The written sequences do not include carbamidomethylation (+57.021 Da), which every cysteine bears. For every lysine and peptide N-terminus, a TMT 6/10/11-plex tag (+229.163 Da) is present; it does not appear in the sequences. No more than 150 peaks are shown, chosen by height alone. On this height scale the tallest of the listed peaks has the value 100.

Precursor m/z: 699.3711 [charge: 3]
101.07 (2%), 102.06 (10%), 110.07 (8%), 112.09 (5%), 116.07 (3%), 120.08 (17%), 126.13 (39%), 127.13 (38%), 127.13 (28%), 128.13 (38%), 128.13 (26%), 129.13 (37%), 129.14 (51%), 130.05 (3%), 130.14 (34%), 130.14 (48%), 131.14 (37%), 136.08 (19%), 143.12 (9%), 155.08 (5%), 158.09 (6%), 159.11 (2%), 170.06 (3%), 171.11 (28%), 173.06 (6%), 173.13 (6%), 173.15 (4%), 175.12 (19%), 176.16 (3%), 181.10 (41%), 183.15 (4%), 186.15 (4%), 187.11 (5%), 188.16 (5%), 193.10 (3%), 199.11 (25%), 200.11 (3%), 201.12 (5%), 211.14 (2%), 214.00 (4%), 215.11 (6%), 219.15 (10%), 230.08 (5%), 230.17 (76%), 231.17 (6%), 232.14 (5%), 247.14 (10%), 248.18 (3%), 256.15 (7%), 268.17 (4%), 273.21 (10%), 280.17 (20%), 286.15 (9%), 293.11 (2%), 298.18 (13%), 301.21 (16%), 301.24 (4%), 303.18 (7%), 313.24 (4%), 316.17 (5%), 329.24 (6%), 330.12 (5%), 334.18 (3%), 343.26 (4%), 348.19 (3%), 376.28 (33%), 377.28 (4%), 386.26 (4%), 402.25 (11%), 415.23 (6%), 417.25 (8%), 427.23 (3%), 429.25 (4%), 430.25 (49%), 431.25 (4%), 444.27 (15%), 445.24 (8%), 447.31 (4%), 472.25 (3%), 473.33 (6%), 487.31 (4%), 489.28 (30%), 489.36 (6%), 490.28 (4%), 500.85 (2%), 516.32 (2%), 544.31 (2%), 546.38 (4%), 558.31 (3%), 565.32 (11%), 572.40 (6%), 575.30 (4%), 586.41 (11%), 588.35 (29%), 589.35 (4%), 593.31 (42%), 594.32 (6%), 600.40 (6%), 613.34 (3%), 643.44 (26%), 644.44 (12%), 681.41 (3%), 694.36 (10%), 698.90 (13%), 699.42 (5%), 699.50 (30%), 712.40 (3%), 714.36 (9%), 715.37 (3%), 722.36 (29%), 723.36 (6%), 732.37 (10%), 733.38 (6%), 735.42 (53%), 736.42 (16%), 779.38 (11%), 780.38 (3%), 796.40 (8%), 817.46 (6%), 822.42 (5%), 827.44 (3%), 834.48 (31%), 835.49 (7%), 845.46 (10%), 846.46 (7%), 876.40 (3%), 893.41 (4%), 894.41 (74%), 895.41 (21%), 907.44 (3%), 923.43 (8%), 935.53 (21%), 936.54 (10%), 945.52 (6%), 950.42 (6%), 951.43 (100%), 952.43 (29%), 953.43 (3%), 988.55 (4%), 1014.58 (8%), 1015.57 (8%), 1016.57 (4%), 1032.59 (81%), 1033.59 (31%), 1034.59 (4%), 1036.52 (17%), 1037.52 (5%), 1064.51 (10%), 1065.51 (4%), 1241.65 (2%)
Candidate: AEYEGDGIPTVFVSVAGR
Confidence in the match: firm, 99%
Modifications: only the fixed ones | Calculated monoisotopic mass: 2095.0789 Da | Precursor error: +6.0 ppm | Intensity explained: 80% | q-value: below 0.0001 | From protein: Bifunctional phosphoribosylaminoimidazole carboxylase/phosphoribosylaminoimidazole succinocarboxamide synthetase (Paics, Q9DCL9) | Position in protein: 314-331 | Precursor neutral mass: 2095.091 Da
Ion assignments:
951.43  b7
1032.59  y10
230.17  tag ion
894.41  b6
735.42  y7
129.14  tag reporter
430.25  b2
130.14  tag reporter
593.31  b3
181.10  internal PT-H2O
126.13  tag reporter
127.13  tag reporter
128.13  tag reporter
131.14  tag reporter
129.13  tag reporter
130.14  tag reporter
1033.59  y10+i
834.48  y8
489.28  y5
722.36  b4
588.35  y6
952.43  b7+i
171.11  internal GI
127.13  tag reporter
128.13  tag reporter
199.11  internal PT
895.41  b6+i
935.53  y9
280.17  internal PTV-H2O
175.12  y1
136.08  immonium Y
1036.52  a8
120.08  immonium F
301.21  b1
736.42  y7+i
298.18  internal PTV
779.38  b5
565.32  a3
936.54  y9+i
247.14  internal VF
102.06  immonium E
219.15  internal VF-CO
273.21  a1
1064.51  b8
694.36  a4
143.12  internal GI-CO
286.15  y3-NH3
1015.57  y10-NH3
445.24  internal PTVF
923.43  a7
1014.58  y10-H2O
303.18  y3
835.49  y8+i
173.06  internal GD
594.32  b3+i
723.36  b4+i
158.09  y1-NH3
231.17  tag ion+i
817.46  y8-NH3
215.11  y2-NH3
173.13  internal TV-CO
316.17  internal FVS-H2O
230.08  internal GDG
187.11  internal VS
112.09  immonium R-NH3
201.12  internal TV
232.14  y2
1037.52  a8+i
490.28  y5+i
431.25  b2+i
589.35  y6+i
1065.51  b8+i
1016.57  y10-NH3+i
1034.59  y10+2i
575.30  b3-H2O
183.15  internal IP-CO
268.17  internal GIP
334.18  internal FVS
472.25  y5-NH3
348.19  internal TVF
876.40  b6-H2O
200.11  internal PT+i
953.43  b7+2i
780.38  b5+i
544.31  internal PTVFV
159.11  internal VS-CO
293.11  internal EY
211.14  internal IP

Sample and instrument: Origin (species): Mus musculus. Conditions of this sample: material: skeletal muscle. Enzyme used for proteolysis: trypsin. Instrument: Q Exactive HF.